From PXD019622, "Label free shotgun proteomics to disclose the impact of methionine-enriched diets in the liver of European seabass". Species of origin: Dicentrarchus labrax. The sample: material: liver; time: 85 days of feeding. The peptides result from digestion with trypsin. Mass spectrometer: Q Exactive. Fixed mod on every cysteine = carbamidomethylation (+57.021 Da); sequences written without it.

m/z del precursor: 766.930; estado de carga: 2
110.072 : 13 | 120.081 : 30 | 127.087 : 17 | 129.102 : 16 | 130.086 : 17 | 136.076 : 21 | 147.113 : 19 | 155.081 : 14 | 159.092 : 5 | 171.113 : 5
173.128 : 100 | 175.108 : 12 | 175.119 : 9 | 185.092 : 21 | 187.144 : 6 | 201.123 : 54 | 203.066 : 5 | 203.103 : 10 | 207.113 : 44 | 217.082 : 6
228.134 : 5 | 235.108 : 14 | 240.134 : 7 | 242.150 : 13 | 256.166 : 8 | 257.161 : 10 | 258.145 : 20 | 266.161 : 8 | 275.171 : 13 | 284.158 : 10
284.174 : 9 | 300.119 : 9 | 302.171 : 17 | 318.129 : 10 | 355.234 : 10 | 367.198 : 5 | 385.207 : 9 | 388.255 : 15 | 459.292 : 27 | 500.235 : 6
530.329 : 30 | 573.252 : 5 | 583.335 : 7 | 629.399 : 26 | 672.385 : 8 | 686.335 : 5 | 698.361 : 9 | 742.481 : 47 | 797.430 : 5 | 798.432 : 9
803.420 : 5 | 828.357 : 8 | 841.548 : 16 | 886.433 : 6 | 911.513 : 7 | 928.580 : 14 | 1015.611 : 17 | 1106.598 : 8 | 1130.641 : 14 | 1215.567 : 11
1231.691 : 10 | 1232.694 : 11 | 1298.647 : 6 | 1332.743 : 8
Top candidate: SLTTDSSVIVAALQK
Confidence: almost certain
Modified residues: none
Elemental formula: C66H117N17O24
Theoretical neutral mass: 1531.8457 Da
Matched intensity: 68%
Bond coverage: 13 of 14
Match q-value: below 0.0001
From protein: Small RNA binding exonuclease protection factor La (ssb, A0A8C4IQ95)
Location: 58-72
Species: Dicentrarchus labrax
Measured neutral mass: 1531.845 Da
Residues whose order the peaks leave open: S1-L2
Matched peaks:
y1: 147.11
y2: 275.17
y3: 388.26
y4: 459.29
y5: 530.33
y6: 629.40
y7: 742.48
y8: 841.55
y9: 928.58
y10: 1015.61
y11: 1130.64
y12: 1231.69
y13: 1332.74
b2: 201.12
b3: 302.17
y1-H2O: 129.10
y1-NH3: 130.09
y2-H2O: 257.16
y2-NH3: 258.15
b3-H2O: 284.16
b4-H2O: 385.21
b5-H2O: 500.24
a2: 173.13
internal VA: 171.11
internal TT-CO: 175.11
internal TT-H2O: 185.09
internal DS: 203.07
internal TT: 203.10
internal TD: 217.08
internal LQ: 242.15
internal AAL: 256.17
internal TTD-H2O: 300.12
internal TTD: 318.13
internal IVAA: 355.23
y12 isotope: 1232.69